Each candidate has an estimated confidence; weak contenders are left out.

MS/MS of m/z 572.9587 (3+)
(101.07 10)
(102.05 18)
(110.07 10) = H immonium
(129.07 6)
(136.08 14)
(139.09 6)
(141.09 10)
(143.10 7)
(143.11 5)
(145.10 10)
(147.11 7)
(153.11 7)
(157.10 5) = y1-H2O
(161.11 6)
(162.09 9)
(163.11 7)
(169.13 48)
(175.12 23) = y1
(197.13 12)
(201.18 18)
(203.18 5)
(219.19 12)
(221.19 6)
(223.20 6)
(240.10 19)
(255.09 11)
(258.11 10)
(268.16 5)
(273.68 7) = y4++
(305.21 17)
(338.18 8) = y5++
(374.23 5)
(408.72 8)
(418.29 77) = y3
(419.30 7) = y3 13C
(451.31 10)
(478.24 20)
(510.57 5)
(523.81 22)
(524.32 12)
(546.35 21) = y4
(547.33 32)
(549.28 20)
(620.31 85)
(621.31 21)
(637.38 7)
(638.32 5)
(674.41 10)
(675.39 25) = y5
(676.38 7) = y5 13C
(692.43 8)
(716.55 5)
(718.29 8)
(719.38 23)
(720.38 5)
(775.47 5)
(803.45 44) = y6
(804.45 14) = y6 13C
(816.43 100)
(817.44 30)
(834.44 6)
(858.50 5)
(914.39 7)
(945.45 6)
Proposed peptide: (+304.21)-HPDLFQEQQDR
Probability correct: 95%
Could also be: nothing close
Modifications: an iTRAQ 8-plex tag on the N-terminus | Mass error: +0.5 ppm | Matched intensity: 25% | Precursor neutral mass: 1715.854 Da

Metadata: The origin of the sample is Phaeodactylum tricornutum. Sample details: material: cells; fraction: fraction 2. Instrument: LTQ Orbitrap Velos. Low-resolution MS/MS; allow 0.5 m/z on fragment masses.